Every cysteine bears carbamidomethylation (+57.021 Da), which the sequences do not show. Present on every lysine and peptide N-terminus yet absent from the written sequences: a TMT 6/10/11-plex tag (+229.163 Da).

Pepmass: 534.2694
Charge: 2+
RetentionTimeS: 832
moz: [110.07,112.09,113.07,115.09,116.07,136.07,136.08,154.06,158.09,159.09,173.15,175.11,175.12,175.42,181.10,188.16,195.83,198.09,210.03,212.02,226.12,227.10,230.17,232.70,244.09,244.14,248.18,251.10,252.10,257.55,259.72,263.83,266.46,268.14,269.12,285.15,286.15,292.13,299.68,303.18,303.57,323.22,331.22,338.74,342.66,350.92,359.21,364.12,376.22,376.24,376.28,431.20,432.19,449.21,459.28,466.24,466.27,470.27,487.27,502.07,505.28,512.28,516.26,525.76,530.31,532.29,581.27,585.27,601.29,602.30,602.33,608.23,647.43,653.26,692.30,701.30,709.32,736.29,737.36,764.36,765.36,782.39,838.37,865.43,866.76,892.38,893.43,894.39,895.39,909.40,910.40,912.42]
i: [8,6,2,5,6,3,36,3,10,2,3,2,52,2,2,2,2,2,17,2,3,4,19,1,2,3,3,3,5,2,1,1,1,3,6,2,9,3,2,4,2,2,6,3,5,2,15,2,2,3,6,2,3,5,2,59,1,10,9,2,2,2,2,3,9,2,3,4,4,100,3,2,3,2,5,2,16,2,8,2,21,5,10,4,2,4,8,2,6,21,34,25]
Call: no confident match
Precursor neutral mass: 1066.524 Da

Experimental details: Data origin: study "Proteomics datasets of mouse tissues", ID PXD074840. The specimen is from Mus musculus. Experimental condition: strain: C57BL/6N; sex: male and female mixed in TMT set. The peptides result from digestion with trypsin. Instrument = Orbitrap Exploris 240; fragmentation = HCD.